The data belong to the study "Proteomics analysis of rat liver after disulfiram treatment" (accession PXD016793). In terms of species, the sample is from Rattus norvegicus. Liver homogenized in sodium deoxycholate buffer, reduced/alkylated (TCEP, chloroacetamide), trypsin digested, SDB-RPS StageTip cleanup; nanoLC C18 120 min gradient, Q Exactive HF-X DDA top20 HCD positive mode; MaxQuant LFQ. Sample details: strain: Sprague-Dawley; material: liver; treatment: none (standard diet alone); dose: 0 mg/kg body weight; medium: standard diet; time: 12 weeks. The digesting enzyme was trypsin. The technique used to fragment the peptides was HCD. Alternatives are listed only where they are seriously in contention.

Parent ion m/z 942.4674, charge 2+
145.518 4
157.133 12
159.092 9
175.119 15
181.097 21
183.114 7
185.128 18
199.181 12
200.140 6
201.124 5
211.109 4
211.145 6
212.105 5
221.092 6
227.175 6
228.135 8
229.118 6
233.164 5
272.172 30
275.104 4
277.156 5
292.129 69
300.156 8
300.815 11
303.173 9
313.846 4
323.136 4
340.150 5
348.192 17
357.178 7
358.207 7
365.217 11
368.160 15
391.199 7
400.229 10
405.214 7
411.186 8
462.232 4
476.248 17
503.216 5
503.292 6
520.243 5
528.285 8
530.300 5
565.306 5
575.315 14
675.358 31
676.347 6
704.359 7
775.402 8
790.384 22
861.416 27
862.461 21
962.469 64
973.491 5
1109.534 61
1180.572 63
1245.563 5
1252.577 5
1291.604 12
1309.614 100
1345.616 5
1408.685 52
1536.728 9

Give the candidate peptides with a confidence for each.
ALYQVEAFTADFQQPR - 0.99

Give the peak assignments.
y11 (1309.614), YQ internal (292.129), y8 (962.469), y10 (1180.572), y9 (1109.534), y12 (1408.685), y5 (675.358), y2 (272.172), y7 (861.416), y6 (790.384), b2 (185.128), b3 (348.192), b4 (476.248), y1 (175.119), b5 (575.315), a2 (157.133), y11-H2O (1291.604), y3 (400.229), y13 (1536.728), VEA internal (300.156), y4 (528.285), QV internal (228.135), b7 (775.402), b6 (704.359), YQV internal (391.199), LYQ internal (405.214), QVE internal (357.178), VE internal (229.118), QV-CO internal (200.140), YQVE internal (520.243), LY internal (277.156), VE-CO internal (201.124), VE-H2O internal (211.109)

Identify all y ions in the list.
y1, y2, y3, y4, y5, y6, y7, y8, y9, y10, y11, y12 and y13.

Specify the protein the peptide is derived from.
Serpin family A member 3M (Serpina3m, F1LR92), residues 157 to 172.